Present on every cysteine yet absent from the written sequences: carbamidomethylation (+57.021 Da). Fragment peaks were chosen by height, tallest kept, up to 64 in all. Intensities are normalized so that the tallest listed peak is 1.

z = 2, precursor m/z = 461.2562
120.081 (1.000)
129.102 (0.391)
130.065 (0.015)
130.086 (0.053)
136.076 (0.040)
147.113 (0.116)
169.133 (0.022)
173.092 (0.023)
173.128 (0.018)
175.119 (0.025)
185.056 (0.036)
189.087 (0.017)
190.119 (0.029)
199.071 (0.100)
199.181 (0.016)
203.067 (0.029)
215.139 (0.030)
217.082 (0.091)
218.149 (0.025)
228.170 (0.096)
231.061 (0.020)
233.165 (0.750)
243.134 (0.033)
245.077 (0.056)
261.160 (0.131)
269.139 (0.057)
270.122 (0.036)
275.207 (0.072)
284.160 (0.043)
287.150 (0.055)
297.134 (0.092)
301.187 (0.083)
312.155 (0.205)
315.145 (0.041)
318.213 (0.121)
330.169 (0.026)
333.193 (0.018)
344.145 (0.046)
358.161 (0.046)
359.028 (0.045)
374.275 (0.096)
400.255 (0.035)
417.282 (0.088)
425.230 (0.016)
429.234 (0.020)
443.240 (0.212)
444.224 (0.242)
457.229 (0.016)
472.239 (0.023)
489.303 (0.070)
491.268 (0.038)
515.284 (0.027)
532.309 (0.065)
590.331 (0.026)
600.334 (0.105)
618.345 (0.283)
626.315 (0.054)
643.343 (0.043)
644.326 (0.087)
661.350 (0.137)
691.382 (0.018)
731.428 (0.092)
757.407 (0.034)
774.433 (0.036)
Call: FLEDVK(carb)K (prob. 90%)
Calculated monoisotopic mass: 920.4967 Da; Intensity explained: 58%; Backbone bonds with an ion: 6 of 6; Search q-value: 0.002; Order taken from the database: none
Annotated peaks: y1 (147.113) | y2 (318.213) | y3 (417.282) | y4 (532.309) | y5 (661.350) | y6 (774.433) | b2 (261.160) | y1-H2O (129.102) | y1-NH3 (130.086) | y2-NH3 (301.187) | y3-NH3 (400.255) | y4-NH3 (515.284) | y5-H2O (643.343) | y5-NH3 (644.326) | y6-NH3 (757.407) | a2 (233.165) | internal LE-CO (215.139) | internal ED-CO (217.082) | internal LE (243.134) | internal ED (245.077) | internal EDV (344.145) | internal LED (358.161) | internal LEDV (457.229) | F immonium (120.081)

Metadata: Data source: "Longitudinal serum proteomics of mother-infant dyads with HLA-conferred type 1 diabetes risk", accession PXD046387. The specimen is from Homo sapiens. Conditions of this sample: material: serum; clinical group: HLA-conferred type 1 diabetes risk; time: time of delivery. Cleavage enzyme: trypsin. The instrument in this experiment was Q Exactive HF; ions were fragmented by HCD.